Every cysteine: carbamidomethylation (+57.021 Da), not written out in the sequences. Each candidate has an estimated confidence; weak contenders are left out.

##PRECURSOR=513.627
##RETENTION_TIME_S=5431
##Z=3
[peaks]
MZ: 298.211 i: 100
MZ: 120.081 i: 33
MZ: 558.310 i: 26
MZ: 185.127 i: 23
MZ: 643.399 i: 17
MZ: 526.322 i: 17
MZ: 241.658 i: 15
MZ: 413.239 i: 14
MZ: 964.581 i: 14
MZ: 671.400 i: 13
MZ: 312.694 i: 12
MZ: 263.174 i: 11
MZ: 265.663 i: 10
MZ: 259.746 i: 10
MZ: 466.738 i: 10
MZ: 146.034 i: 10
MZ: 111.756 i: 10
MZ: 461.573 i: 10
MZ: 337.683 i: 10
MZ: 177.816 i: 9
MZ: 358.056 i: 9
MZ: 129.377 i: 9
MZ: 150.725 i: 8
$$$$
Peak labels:
- y1 +R(+10), 185.127
- y2 +L, 298.211
- y3 +D, 413.239
- y4 +I, 526.322
- b4, 558.310
- b5 +L, 671.400
- b2-NH3, 263.174
- a5, 643.399
- Imm-F, 120.081
Call: IR(+10)FMLQDVIDLR(+10) (0.50); or IR(+10)FMLQDVLDLR(+10) (0.50)
The I/L forms fit the peaks equally well.

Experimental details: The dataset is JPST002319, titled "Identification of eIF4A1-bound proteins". Taxon: Homo sapiens. Peptides were produced with trypsin as the protease. Instrument for these spectra: Q Exactive.